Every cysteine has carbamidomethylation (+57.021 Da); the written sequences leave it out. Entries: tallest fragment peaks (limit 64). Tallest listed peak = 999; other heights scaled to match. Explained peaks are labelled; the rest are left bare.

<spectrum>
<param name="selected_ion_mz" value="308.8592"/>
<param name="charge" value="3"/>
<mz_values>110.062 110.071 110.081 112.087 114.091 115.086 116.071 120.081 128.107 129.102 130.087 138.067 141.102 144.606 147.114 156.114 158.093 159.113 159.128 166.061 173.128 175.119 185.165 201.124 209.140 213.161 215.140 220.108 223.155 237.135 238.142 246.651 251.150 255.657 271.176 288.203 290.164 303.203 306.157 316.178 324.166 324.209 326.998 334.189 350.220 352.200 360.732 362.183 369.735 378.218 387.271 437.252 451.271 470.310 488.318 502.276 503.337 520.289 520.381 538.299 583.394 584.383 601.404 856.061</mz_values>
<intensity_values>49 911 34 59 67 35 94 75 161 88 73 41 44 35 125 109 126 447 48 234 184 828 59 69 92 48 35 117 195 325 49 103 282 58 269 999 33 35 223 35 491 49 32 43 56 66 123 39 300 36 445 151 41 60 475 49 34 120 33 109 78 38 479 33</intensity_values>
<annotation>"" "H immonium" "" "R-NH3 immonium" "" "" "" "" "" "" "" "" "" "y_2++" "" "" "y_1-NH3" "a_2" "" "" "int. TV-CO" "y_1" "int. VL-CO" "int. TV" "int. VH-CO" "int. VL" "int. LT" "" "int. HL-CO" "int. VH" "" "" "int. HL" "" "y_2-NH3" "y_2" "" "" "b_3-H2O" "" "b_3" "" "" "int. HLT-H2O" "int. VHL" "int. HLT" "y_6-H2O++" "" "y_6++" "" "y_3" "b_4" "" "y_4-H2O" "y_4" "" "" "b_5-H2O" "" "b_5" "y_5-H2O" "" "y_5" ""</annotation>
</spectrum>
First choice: SVHLTVLR - near certain, 99%
Elemental formula: C41H73N13O11 | Bonds covered: 6 of 7 | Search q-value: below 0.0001 | Order not shown by the fragments: S1-V2

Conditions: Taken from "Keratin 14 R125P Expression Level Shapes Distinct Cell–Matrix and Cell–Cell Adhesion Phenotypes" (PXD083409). The sample originates from Homo sapiens. Recorded for this sample: material: integrin adhesion complexes from keratinocytes; time: 72 h culture; extract: DTBP-crosslinked integrin adhesion complex isolation, in-gel trypsin digestion. Enzyme: trypsin. Spectra were acquired on Q Exactive HF.